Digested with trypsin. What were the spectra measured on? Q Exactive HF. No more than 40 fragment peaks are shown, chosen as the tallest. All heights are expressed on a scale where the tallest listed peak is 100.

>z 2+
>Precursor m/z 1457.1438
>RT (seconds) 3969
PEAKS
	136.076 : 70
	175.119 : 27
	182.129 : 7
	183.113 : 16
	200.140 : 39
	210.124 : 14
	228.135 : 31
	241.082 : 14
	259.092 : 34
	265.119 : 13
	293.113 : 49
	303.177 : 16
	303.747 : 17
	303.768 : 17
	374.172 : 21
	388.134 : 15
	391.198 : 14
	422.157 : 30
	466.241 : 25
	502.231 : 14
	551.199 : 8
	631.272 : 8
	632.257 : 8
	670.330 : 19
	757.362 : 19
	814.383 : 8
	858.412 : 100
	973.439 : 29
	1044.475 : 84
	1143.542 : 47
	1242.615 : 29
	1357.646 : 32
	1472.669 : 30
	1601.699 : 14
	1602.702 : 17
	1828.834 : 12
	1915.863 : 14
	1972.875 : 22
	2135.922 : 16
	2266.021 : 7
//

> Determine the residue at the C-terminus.
R, arginine.

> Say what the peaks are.
175.119 y1 +R, 303.177 y2 +Q, 466.241 y3 +Y, 670.330 y5 +GF, 757.362 y6 +S, 858.412 y7 +T, 973.439 y8 +D, 1044.475 y9 +A, 1143.542 y10 +V, 1242.615 y11 +V, 1357.646 y12 +D, 1472.669 y13 +D, 1601.699 y14 +E, 1828.834 y16 +NL, 1915.863 y17 +S, 1972.875 y18 +G, 228.135 b2 +QV, 391.198 b3 +Y, 210.124 b2-H2O, 374.172 b3-NH3, 502.231 b4-H2O, 631.272 b5-H2O, 632.257 b5-NH3, 200.140 a2, 241.082 internal EE-H2O, 259.092 internal EE, 265.119 internal YE-CO, 293.113 internal YE, 388.134 internal EEE, 422.157 internal YEE, 551.199 internal YEEE, 136.076 imm Y, 1602.702 y14 13C

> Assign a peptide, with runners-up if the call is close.
QVYEEEYGSNLEDDVVADTSGFYQR
ID confidence: 99%
Could also be: none close

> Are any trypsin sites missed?
No, none.